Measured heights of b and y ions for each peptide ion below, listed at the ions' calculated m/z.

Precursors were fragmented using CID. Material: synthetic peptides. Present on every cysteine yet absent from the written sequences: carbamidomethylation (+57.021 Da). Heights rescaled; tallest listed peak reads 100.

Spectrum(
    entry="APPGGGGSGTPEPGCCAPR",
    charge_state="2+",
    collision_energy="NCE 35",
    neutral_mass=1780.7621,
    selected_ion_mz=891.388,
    peaks=[(272.1717, 2, "y2+"), (343.2088, 1, "y3+"), (380.1928, 2, "b5+"), (437.2143, 2, "b6+"), (494.2358, 3, "b7+"), (503.2395, 3, "y4+"), (581.2678, 4, "b8+"), (638.2892, 5, "b9+"), (663.2701, 2, "y5+"), (720.2916, 2, "y6+"), (739.3369, 31, "b10+"), (807.3434, 71, "y17++"), (817.3444, 83, "y7+"), (836.3897, 1, "b11+"), (855.8698, 98, "y18++"), (946.3870, 3, "y8+"), (965.4323, 36, "b12+"), (1043.4397, 100, "y9+"), (1144.4874, 8, "y10+"), (1201.5089, 16, "y11+"), (1279.5372, 2, "b15+"), (1288.5409, 8, "y12+"), (1345.5624, 5, "y13+"), (1402.5839, 6, "y14+"), (1439.5679, 2, "b16+"), (1459.6052, 3, "y15+"), (1510.6050, 5, "b17+"), (1516.6267, 7, "y16+"), (1613.6794, 45, "y17+")]
)

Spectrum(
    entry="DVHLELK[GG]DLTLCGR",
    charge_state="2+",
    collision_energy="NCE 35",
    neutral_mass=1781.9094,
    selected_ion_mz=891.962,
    peaks=[(352.1616, 17, "b3+"), (392.1711, 11, "y3+"), (465.2456, 10, "b4+"), (475.2587, 2, "b7++"), (505.2551, 14, "y4+"), (538.7795, 2, "y8++"), (589.3142, 6, "b9++"), (594.2882, 17, "b5+"), (595.3215, 10, "y9++"), (606.3028, 19, "y5+"), (639.8381, 3, "b10++"), (659.8428, 2, "y10++"), (696.3801, 3, "b11++"), (707.3723, 12, "b6+"), (716.3848, 4, "y11++"), (719.3868, 25, "y6+"), (776.3954, 12, "b12++"), (784.9143, 55, "y12++"), (804.9061, 7, "b13++"), (834.4138, 100, "y7+"), (949.5101, 13, "b7+"), (1064.5371, 15, "b8+"), (1076.5518, 23, "y8+"), (1177.6212, 9, "b9+"), (1189.6357, 21, "y9+"), (1278.6688, 7, "b10+"), (1318.6783, 27, "y10+"), (1391.7529, 11, "b11+"), (1431.7625, 14, "y11+"), (1551.7836, 3, "b12+"), (1608.8051, 3, "b13+")]
)

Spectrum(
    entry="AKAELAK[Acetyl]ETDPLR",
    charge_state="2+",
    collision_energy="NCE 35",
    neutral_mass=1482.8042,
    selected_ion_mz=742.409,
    peaks=[(271.1765, 2, "b3+"), (385.2558, 87, "y3+"), (400.2191, 6, "b4+"), (442.2478, 3, "b8++"), (450.7429, 1, "y7++"), (500.2827, 13, "y4+"), (513.3031, 12, "b5+"), (542.8035, 2, "y9++"), (584.3402, 11, "b6+"), (601.3304, 16, "y5+"), (642.8433, 3, "y11++"), (706.8908, 6, "y12++"), (730.3730, 30, "y6+"), (754.4457, 11, "b7+"), (883.4883, 14, "b8+"), (900.4785, 39, "y7+"), (971.5156, 48, "y8+"), (984.5360, 14, "b9+"), (1084.5997, 28, "y9+"), (1099.5630, 100, "b10+"), (1196.6157, 1, "b11+"), (1213.6423, 14, "y10+"), (1284.6794, 35, "y11+"), (1309.6998, 7, "b12+")]
)

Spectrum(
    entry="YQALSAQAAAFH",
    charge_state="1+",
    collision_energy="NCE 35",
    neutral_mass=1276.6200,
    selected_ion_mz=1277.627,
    peaks=[(363.1663, 3, "b3+"), (374.1823, 3, "y3+"), (445.2194, 12, "y4+"), (476.2504, 4, "b4+"), (516.2565, 22, "y5+"), (563.2824, 2, "b5+"), (634.3195, 8, "b6+"), (644.3151, 13, "y6+"), (715.3522, 24, "y7+"), (762.3781, 9, "b7+"), (802.3842, 41, "y8+"), (833.4152, 20, "b8+"), (904.4523, 40, "b9+"), (915.4683, 22, "y9+"), (975.4894, 62, "b10+"), (986.5054, 44, "y10+"), (1114.5640, 1, "y11+"), (1122.5579, 100, "b11+")]
)

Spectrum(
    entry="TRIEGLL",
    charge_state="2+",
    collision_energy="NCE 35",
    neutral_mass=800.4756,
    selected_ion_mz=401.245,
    peaks=[(132.1019, 23, "y1+"), (245.1860, 2, "y2+"), (258.1561, 2, "b2+"), (279.1557, 3, "b5++"), (302.2074, 8, "y3+"), (335.6978, 20, "b6++"), (371.2401, 5, "b3+"), (431.2500, 2, "y4+"), (500.2827, 13, "b4+"), (544.3341, 6, "y5+"), (557.3042, 5, "b5+"), (670.3882, 100, "b6+")]
)

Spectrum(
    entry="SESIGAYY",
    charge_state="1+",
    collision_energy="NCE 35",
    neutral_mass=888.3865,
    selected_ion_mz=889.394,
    peaks=[(304.1139, 1, "b3+"), (345.1445, 13, "y2+"), (416.1816, 2, "y3+"), (417.1980, 2, "b4+"), (473.2031, 13, "y4+"), (474.2195, 30, "b5+"), (545.2566, 42, "b6+"), (586.2871, 29, "y5+"), (673.3192, 57, "y6+"), (708.3199, 100, "b7+")]
)

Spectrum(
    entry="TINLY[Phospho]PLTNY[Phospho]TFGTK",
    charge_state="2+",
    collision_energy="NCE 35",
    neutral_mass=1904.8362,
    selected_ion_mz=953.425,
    peaks=[(329.1819, 3, "b3+"), (442.2660, 3, "b4+"), (452.2504, 1, "y4+"), (455.6890, 1, "y7++"), (553.2980, 2, "y5+"), (611.2812, 2, "y10++"), (685.2957, 32, "b5+"), (732.7960, 4, "y11++"), (782.3484, 2, "b6+"), (789.3381, 4, "y12++"), (796.3277, 3, "y6+"), (846.3596, 22, "y13++"), (895.4325, 5, "b7+"), (902.9016, 3, "y14++"), (910.3706, 10, "y7+"), (996.4802, 3, "b8+"), (1011.4183, 8, "y8+"), (1110.5231, 2, "b9+"), (1124.5023, 2, "y9+"), (1221.5552, 100, "y10+"), (1464.5848, 14, "y11+"), (1577.6688, 4, "y12+"), (1601.6688, 2, "b12+"), (1759.7380, 1, "b14+")]
)

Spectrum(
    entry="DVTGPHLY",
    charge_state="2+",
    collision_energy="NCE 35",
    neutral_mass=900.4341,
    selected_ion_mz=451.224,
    peaks=[(182.0812, 11, "y1+"), (215.1026, 35, "b2+"), (295.1652, 7, "y2+"), (316.1503, 13, "b3+"), (344.1767, 21, "y6++"), (360.6874, 8, "b7++"), (373.1718, 3, "b4+"), (393.7109, 1, "y7++"), (529.2769, 7, "y4+"), (586.2984, 26, "y5+"), (687.3461, 100, "y6+"), (720.3675, 7, "b7+")]
)

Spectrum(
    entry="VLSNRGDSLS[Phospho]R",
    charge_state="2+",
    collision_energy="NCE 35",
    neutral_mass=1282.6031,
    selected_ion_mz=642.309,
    peaks=[(300.1918, 3, "b3+"), (342.1173, 6, "y2+"), (414.2347, 1, "b4+"), (415.2118, 2, "b8++"), (435.6951, 3, "y7++"), (471.7538, 2, "b9++"), (492.7166, 3, "y8++"), (536.2326, 18, "y9++"), (542.2334, 39, "y4+"), (555.2530, 4, "b10++"), (570.3358, 11, "b5+"), (627.3573, 9, "b6+"), (657.2604, 5, "y5+"), (714.2818, 6, "y6+"), (742.3842, 100, "b7+"), (829.4163, 7, "b8+"), (870.3829, 2, "y7+"), (942.5003, 5, "b9+"), (984.4258, 3, "y8+"), (1109.4987, 3, "b10+")]
)

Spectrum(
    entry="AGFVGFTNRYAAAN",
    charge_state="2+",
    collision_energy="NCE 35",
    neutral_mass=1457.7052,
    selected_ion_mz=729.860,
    peaks=[(275.1350, 4, "y3+"), (276.1343, 3, "b3+"), (346.1721, 2, "y4+"), (375.2027, 2, "b4+"), (432.2242, 2, "b5+"), (509.2354, 4, "y5+"), (542.7621, 2, "y10++"), (557.2775, 2, "b10++"), (579.2925, 12, "b6+"), (592.7960, 17, "b11++"), (628.3146, 69, "b12++"), (663.8331, 100, "b13++"), (665.3365, 8, "y6+"), (665.8306, 2, "y12++"), (680.3402, 3, "b7+"), (779.3795, 5, "y7+"), (880.4272, 11, "y8+"), (950.4843, 8, "b9+"), (1027.4956, 6, "y9+"), (1084.5171, 17, "y10+"), (1113.5476, 12, "b10+"), (1184.5847, 33, "b11+"), (1255.6218, 17, "b12+"), (1326.6589, 3, "b13+")]
)

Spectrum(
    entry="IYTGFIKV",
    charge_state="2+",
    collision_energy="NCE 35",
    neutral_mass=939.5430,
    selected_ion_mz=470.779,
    peaks=[(246.1812, 8, "y2+"), (277.1547, 34, "b2+"), (359.2653, 3, "y3+"), (378.2024, 16, "b3+"), (412.2393, 34, "b7++"), (414.2367, 8, "y7++"), (435.2238, 3, "b4+"), (506.3337, 3, "y4+"), (563.3552, 13, "y5+"), (582.2922, 3, "b5+"), (664.4028, 100, "y6+"), (695.3763, 24, "b6+"), (823.4713, 21, "b7+"), (827.4662, 8, "y7+")]
)